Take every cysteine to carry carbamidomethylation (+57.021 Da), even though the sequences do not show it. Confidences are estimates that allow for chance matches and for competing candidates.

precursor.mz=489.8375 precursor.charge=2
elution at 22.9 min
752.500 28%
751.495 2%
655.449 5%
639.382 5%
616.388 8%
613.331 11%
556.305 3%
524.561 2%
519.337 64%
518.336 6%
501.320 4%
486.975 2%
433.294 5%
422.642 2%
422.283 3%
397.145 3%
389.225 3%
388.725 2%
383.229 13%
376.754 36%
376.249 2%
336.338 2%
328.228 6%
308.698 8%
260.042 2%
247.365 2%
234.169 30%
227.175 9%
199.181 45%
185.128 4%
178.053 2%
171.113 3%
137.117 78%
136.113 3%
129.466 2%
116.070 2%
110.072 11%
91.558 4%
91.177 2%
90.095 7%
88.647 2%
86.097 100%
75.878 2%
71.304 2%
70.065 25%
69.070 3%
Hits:
  ILPK(+8)PTR(+10)K(+8) - 99%
Mods: a heavy SILAC label on K4, a heavy SILAC label on R7 and a heavy SILAC label on K8
Elemental formula: C26[13C]18H81N5[15N]8O10
Calculated mass: 977.6596 Da
Precursor error: +0.9 ppm
Explained intensity: 77%
Backbone bonds with an ion: 5 of 7
Protein: Small ribosomal subunit protein eS7 (RPS7, P62081)
Residues: 100-107
Residues whose order the peaks leave open: T6-K8
Annotated peaks:
m/z 86.097: imm(L/I)
m/z 137.117: y(1)-H2O
m/z 519.337: y(4)
m/z 199.181: a(2)
m/z 376.754: y(6) 2+
m/z 234.169: int PK(+8)
m/z 752.500: y(6)
m/z 70.065: imm(P)
m/z 227.175: b(2)
m/z 328.228: y(5) 2+
m/z 433.294: y(7) 2+
m/z 655.449: y(5)
m/z 422.283: y(3)

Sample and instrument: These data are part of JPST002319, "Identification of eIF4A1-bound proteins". The biological source of the sample is Homo sapiens. Conditions of this sample: strain: HEK293; material: cells; extract: streptavidin pulldown; silac mix: light naive cells vs heavy SBP-tagged eIF4A1-expressing cells. Protein digestion was performed with trypsin. Measured on Q Exactive.